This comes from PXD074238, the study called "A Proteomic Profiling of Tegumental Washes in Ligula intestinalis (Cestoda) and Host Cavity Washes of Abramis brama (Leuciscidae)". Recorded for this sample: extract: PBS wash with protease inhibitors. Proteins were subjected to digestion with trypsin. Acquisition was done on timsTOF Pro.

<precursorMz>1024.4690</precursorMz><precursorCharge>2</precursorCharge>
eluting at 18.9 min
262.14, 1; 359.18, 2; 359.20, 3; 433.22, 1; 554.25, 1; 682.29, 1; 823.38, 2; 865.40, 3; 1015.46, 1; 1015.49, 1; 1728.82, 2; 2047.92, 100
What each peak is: 262.14 is y2 +DK, 359.20 is y3 +P, 823.38 is y7, 1728.82 is y15, 554.25 is b5, 682.29 is b6 +Q, 1015.46 is p-H2O++, 2047.92 is p
Leading candidate: SMTPHQHASFTPETHPDK (prob. 90%)
Modifications: none
Molecular formula: C88H130N26O29S
Calculated mass: 2046.9218 Da
Precursor error: +0.8 ppm
Explained intensity: 93%
Order not fixed by the main ion series: S1-T3, P4-H5, H7-T11, P12-H15, D17-K18